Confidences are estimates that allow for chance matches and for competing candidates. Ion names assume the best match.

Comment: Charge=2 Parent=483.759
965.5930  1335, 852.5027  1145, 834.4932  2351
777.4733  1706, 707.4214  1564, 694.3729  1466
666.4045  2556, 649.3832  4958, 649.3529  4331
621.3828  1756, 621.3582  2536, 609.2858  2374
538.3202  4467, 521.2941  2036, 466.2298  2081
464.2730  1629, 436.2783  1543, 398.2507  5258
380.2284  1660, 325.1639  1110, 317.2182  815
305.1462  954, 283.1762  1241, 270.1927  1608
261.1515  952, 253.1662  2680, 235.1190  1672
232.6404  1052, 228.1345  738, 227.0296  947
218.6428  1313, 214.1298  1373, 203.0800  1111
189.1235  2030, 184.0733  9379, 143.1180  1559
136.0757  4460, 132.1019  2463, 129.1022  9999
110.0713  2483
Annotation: 132.10 = y1 +L | 189.12 = y2 +G | 214.13 = b2 +GR | 464.27 = b4 +LH | 232.64 = b4++ | 521.29 = b5 +G | 261.15 = b5++ | 649.35 = b6 +Q | 436.28 = a4 | 621.36 = a6 | 110.07 = H immonium
What it could be:
1) GRLHGQEGL | 99%
Chemical formula: C40H67N15O13
Intensity explained: 23%
Bonds covered: 6 of 8
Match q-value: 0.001
Organism: Homo sapiens
Residues whose order the peaks leave open: G1-R2, L3-H4
Likely also present: IRQPPGKGL, charge 2, m/z 483.30; its peaks: 270.19 = b2 | 317.22 = y3 | 398.25 = b3 | 777.47 = b7 | 834.49 = b8 | 852.50 = y8

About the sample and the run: Sample from Homo sapiens. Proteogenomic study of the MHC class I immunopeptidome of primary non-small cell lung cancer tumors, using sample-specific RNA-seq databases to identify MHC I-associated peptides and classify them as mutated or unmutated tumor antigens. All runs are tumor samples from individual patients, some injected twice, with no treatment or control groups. The sample: material: lung tumor tissue; clinical group: non-small cell lung carcinoma; extract: MHC class I immunoprecipitation (W6/32), eluted peptides. A protease was not used on the sample before the peptides were measured. The instrument used was orbitrap.